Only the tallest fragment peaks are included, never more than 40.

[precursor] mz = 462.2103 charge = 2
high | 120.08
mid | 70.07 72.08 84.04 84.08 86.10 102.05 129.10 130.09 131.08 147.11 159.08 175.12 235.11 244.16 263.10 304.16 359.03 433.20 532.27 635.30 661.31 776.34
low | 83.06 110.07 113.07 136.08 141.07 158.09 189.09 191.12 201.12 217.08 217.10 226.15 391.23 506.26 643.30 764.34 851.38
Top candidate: FDEVEER
Match probability: 0.99
Backbone bonds with an ion: 6 of 6; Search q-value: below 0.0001; From protein: Uncharacterized protein (MEDL_56158, A0A8S3UN10); Protein's organism: Mytilus edulis; Residues whose order the peaks leave open: none
Identified fragments:
mz,ion
175.12,y1
304.16,y2
433.20,y3
532.27,y4
661.31,y5
776.34,y6
263.10,b2
158.09,y1-NH3
643.30,y5-H2O
235.11,a2
72.08,immonium V
84.04,immonium E-H2O
102.05,immonium E
120.08,immonium F
Likely co-fragmented peptide: ASEEDFPK, charge 2, m/z 461.71; its peaks: y1 147.11, b2 159.08, y2 244.16, y3 391.23, y4 506.26, y5 635.30, y6 764.34, y7 851.38

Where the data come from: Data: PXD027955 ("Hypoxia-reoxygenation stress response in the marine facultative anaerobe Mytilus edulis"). Species of origin: Mytilus edulis. The sample: material: digestive gland mitochondria; extract: phosphoprotein enrichment; treatment: normoxic control. Proteins were subjected to digestion with trypsin. The experiment used Q Exactive as its mass spectrometer.